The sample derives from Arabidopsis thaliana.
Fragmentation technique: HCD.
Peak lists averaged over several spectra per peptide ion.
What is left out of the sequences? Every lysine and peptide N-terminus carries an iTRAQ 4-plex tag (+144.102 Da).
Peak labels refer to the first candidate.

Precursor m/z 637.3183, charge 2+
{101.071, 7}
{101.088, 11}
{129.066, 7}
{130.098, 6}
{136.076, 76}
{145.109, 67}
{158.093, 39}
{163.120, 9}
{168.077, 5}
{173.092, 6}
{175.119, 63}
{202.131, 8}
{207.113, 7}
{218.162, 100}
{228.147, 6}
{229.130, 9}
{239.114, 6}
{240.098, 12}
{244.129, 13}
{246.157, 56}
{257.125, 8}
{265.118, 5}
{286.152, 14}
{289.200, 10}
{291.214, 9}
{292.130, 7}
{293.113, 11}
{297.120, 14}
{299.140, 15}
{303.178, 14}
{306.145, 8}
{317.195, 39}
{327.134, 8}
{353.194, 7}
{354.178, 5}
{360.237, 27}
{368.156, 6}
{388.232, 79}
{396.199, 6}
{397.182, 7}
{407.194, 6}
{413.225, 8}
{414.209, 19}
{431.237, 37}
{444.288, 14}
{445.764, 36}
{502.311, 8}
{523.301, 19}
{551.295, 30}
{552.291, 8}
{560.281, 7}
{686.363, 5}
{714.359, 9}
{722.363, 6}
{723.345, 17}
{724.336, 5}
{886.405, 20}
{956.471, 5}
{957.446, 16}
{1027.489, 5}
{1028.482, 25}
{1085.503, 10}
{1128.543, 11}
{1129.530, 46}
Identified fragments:
y1: 175.119
y3: 303.178
y4: 431.237
y5: 560.281
y6: 723.345
y7: 886.405
y8: 957.446
b1: 246.157
b2: 317.195
b3: 388.232
b4: 551.295
b5: 714.359
b8: 1028.482
y1-17: 158.093
y2-18: 228.147
y2-17: 229.130
y3-17: 286.152
y4-18: 413.225
y4-17: 414.209
a1: 218.162
a2: 289.200
a3: 360.237
a4: 523.301
a5: 686.363
internal-GA: 129.066
internal-QGA: 257.125
internal-YQ[Deamidated]-28: 265.118
internal-YQ[Deamidated]: 293.113
internal-YY-28: 299.140
internal-AAY: 306.145
internal-YY: 327.134
imm(Q): 101.071
imm(Y): 136.076
intact tag: 145.109
b4 iso1: 552.291
y6 iso1: 724.336
Suggested sequence: TAAYYQ[Deamidated]QGAR
Probability: 98%
Modified residues: deamidation on Q6
Theoretical neutral mass: 1272.6221 Da